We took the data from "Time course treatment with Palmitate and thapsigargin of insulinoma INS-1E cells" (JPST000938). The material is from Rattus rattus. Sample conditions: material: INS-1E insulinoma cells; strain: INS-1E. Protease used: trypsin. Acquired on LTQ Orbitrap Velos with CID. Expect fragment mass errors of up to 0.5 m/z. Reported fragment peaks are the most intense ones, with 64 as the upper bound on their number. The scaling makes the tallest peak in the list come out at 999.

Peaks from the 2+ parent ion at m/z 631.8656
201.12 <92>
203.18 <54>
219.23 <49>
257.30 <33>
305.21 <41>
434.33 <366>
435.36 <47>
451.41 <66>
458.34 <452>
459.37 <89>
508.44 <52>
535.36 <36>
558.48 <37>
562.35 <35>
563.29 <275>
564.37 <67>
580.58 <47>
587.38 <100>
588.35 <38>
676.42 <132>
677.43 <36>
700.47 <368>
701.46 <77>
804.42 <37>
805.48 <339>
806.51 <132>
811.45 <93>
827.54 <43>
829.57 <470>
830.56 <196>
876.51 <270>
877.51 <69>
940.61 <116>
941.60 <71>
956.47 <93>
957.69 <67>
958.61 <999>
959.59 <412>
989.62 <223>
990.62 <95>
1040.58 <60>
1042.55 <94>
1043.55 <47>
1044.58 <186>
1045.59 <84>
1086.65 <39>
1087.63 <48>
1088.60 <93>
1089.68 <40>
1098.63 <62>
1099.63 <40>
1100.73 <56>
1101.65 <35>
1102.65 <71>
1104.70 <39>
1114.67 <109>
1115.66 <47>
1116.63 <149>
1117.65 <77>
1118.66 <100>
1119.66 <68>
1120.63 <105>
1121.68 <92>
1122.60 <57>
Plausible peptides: {"(+304.21)-EELEALVR": "50%", "(+304.21)-EELEAIVR": "50%"}
Neutral mass: 1261.717 Da
Peak assignments for the leading candidate:
* 257.30 = y2-NH3
* 434.33 = b1
* 435.36 = b1 iso1
* 458.34 = y4
* 459.37 = y4 iso1
* 535.36 = a2
* 563.29 = b2
* 564.37 = b2 iso1
* 587.38 = y5
* 588.35 = y5 iso1
* 676.42 = b3
* 677.43 = b3 iso1
* 700.47 = y6
* 701.46 = y6 iso1
* 805.48 = b4
* 806.51 = b4 iso1
* 811.45 = y7-H2O
* 829.57 = y7
* 830.56 = y7 iso1
* 876.51 = b5
* 877.51 = b5 iso1
* 989.62 = b6
* 990.62 = b6 iso1
* 1088.60 = b7
* 1089.68 = b7 iso1